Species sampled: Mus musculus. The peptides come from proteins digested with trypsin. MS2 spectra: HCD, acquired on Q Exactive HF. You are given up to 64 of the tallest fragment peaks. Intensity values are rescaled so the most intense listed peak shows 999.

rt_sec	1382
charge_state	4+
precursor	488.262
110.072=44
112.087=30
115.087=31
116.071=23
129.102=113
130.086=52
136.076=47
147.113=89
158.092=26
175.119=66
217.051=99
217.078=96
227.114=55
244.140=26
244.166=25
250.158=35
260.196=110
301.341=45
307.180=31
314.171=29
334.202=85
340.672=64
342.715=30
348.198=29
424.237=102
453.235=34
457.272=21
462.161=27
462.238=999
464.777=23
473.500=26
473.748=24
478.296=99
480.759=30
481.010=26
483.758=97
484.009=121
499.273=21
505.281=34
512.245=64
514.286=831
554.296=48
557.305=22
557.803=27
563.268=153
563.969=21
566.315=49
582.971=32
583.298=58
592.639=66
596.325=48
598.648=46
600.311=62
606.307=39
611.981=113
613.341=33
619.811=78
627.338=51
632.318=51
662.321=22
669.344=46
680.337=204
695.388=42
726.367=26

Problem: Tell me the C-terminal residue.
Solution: Arginine, written R.

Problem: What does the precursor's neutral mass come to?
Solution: Using (m/z − 1.00728) × 4, the mass is 1949.019 Da.

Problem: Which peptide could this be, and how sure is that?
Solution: VSRRNVLSDSRPASYSR
Chance of being right: 0.99

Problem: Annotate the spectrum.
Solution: y8²⁺ at 462.238; b9²⁺ at 514.286; y6 at 680.337; y10²⁺ at 563.268; parent-NH3⁴⁺ at 484.009; b11³⁺ at 424.237; parent-H2O⁴⁺ at 483.758; y11²⁺ at 619.811; y1 at 175.119; b16³⁺ at 592.639; y6²⁺ at 340.672; y4 at 512.245; b11-NH3²⁺ at 627.338; b5-NH3 at 596.325; imm. Y at 136.076; y12²⁺ at 669.344; b6-NH3 at 695.388; b4²⁺ at 250.158; b9-H2O²⁺ at 505.281; y8-H2O²⁺ at 453.235; b5²⁺ at 307.180; imm. R-NH3 at 112.087; b6-NH3²⁺ at 348.198; b10²⁺ at 557.803; y1-NH3 at 158.092; y2-H2O at 244.140; y13²⁺ at 726.367; y6-H2O at 662.321

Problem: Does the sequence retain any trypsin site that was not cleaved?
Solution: No cut occurred after R3 and R4, so the count is 2.